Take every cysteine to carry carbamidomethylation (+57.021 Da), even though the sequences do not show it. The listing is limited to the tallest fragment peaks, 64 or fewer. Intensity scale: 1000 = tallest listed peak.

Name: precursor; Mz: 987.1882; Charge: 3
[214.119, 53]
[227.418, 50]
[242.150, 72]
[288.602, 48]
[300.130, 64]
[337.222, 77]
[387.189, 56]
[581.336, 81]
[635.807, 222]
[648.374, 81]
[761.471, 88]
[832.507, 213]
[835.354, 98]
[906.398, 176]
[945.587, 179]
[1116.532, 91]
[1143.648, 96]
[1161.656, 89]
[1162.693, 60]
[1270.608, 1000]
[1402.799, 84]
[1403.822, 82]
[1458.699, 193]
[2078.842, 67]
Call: NVLAHLIALSELGAVSTPGPIASDSVFSGH
Match confidence: probable, 90%
Mods: none; Molecular formula: C132H211N35O42; Monoisotopic mass: 2958.5451 Da; Error: -0.8 ppm; Matched intensity: 88%; Cleavages seen: 13 of 29; Observed mass: 2958.543 Da; Stretches of unproven order: N1-V2, L3-L6, S10-E11, L12-A14, S16-T17, P18-G19, P20-I21, S23-F27, S28-H30
Peak assignments: 300.130 is y3 +SGH, 835.354 is y8, 906.398 is y9 +A, 1116.532 is y11 +PI, 1270.608 is y13 +PG, 635.807 is y13²⁺, 1458.699 is y15 +ST, 214.119 is b2 +NV, 648.374 is b6, 761.471 is b7 +I, 832.507 is b8 +A, 945.587 is b9 +L, 1161.656 is b11 +SE, 581.336 is b11²⁺, 1402.799 is b14 +LGA, 1143.648 is b11-H2O, 242.150 is LGA internal, 387.189 is SELG internal

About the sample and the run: Species: Paracoccus denitrificans PD1222. Recorded for this sample: strain: PD1222; material: cells; time: mid-exponential phase; extract: SDS lysate, tryptic peptides (SP3). Enzyme used for proteolysis: trypsin. Note that the instrument was Q Exactive.